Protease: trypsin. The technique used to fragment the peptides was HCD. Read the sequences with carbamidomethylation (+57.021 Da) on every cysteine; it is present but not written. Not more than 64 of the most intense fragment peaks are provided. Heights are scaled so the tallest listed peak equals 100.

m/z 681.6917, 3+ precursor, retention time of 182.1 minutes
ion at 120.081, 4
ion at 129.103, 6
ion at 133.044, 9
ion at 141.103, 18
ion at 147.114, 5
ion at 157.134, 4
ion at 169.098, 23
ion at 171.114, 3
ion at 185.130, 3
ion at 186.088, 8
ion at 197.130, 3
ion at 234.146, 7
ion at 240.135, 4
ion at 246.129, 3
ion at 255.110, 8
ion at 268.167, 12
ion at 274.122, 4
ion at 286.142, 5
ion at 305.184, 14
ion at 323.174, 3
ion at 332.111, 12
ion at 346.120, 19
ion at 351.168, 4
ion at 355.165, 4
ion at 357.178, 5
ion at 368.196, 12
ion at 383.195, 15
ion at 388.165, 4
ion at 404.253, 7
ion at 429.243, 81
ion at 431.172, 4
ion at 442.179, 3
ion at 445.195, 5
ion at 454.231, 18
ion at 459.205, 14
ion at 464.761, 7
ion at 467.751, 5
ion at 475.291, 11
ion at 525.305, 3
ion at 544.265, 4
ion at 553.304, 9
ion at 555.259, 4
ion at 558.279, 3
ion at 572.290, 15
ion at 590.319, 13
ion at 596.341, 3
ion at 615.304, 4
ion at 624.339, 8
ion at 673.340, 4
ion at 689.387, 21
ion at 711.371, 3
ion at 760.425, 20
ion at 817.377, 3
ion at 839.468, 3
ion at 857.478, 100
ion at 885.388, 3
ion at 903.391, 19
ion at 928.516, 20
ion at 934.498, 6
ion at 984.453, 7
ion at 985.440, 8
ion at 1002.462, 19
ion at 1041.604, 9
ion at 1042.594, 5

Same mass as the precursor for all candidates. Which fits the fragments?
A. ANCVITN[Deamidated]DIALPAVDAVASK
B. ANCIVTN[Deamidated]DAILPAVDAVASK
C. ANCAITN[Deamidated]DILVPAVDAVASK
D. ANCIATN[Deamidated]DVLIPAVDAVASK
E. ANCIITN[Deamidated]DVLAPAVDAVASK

Choice E (ANCIITN[Deamidated]DVLAPAVDAVASK). Ion types: b and y; matched: 16 for A, 14 for B, 12 for C, 13 for D and 20 for E.

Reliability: near certain
Fragment matches: y1-H2O = 129.103; Imm-C(cam) = 133.044; int. AP-CO = 141.103; y1 = 147.114; int. LA-CO = 157.134; int. AP = 169.098; int. AV = 171.114; int. LA = 185.130; b2 = 186.088; y2 = 234.146; int. APA = 240.135; int. CI-CO = 246.129; int. PAV = 268.167; int. CI = 274.122; int. AVD = 286.142; y3 = 305.184; int. TN[Deamidated]D = 332.111; b3 = 346.120; int. AVDA = 357.178; int. PAVD = 383.195; int. NCI = 388.165; y4 = 404.253; y9++ = 429.243; b4-NH3 = 442.179; int. ITN[Deamidated]D = 445.195; int. PAVDA = 454.231; b4 = 459.205; y10++ = 464.761; y5 = 475.291; int. PAVDAV = 553.304; b5-NH3 = 555.259; b5 = 572.290; y6 = 590.319; b6 = 673.340; y7 = 689.387; y8 = 760.425; y9-H2O = 839.468; y9 = 857.478; b8-H2O = 885.388; b8 = 903.391; y10 = 928.516; b9-H2O = 984.453; b9-NH3 = 985.440; b9 = 1002.462; y11 = 1041.604